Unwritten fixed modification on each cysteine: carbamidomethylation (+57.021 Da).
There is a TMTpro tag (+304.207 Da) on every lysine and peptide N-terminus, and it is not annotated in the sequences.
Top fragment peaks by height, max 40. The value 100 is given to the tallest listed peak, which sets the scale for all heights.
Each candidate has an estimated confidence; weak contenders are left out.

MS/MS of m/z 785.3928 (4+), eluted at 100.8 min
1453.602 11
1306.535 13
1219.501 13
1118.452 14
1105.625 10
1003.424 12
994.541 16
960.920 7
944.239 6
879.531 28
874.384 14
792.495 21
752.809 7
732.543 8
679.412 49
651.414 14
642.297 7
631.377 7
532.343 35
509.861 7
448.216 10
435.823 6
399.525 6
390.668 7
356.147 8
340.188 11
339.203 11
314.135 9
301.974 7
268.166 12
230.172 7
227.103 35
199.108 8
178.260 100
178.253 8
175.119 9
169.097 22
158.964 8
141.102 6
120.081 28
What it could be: {"LNFLSPELPAVAEFSTN[Deamidated]ETMGHSADR": "confident"}
Precursor error: +3.8 ppm; Share of listed intensity explained: 66%; Bond coverage: 15 of 25; Protein: Trifunctional enzyme subunit beta, mitochondrial (Hadhb, Q99JY0); Residues the ladder does not order: L1-N2, P6-E7, P9-E13, T19-M20, G21-H22, S23-D25
Peak assignments:
175.119 → y1+
448.216 → y4+
642.297 → y6+
874.384 → y8+
1003.424 → y9+
1118.452 → y10+
1219.501 → y11+
1306.535 → y12+
1453.602 → y13+
960.920 → y18++
532.343 → b2+
679.412 → b3+
792.495 → b4+
879.531 → b5+
1105.625 → b7+
651.414 → a3+
141.102 → int PA-CO
169.097 → int PA
199.108 → int PE-CO
227.103 → int PE
268.166 → int PAV
314.135 → int SPE
339.203 → int PAVA
340.188 → int PEL
120.081 → imm(F)

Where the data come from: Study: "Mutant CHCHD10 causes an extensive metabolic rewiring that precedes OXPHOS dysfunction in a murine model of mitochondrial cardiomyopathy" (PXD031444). The sample was taken from Mus musculus. Enzyme: trypsin. Instrument used: Orbitrap Fusion Lumos. Fragmentation used: HCD.